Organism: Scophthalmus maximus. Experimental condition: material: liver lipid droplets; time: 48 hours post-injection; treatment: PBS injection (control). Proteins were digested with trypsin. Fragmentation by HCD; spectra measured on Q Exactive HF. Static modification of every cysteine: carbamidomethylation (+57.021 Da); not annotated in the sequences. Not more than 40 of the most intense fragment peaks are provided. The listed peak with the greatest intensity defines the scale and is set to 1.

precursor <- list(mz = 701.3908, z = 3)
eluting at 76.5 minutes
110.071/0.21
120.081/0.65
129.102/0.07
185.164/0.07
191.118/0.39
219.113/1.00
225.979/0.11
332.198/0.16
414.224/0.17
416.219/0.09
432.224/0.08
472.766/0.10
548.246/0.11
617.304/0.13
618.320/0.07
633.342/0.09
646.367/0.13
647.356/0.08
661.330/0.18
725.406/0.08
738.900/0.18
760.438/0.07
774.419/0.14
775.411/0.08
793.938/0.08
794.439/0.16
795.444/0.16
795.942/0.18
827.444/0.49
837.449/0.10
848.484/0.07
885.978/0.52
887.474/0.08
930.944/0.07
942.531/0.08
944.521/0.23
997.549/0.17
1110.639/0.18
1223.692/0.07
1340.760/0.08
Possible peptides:
1) FALPSPEHILGLPIGQHIY (high)
Mods: none | Mass error: +6.9 ppm | Matched intensity: 71% | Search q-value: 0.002 | Peptide ends: one end was not made by the enzyme
Identified fragments:
y3 432.224
y5 617.304
y7 827.444
y7^2 414.224
y9 997.549
y10 1110.639
y14^2 793.938
y15^2 837.449
y16^2 885.978
y17^2 942.531
b2 219.113
b3 332.198
a2 191.118
int. PSPEH 548.246
int. PIGQHI 646.367
int. PEHILG 647.356
int. PSPEHI 661.330
immonium H 110.071
immonium F 120.081
y14^2 iso1 794.439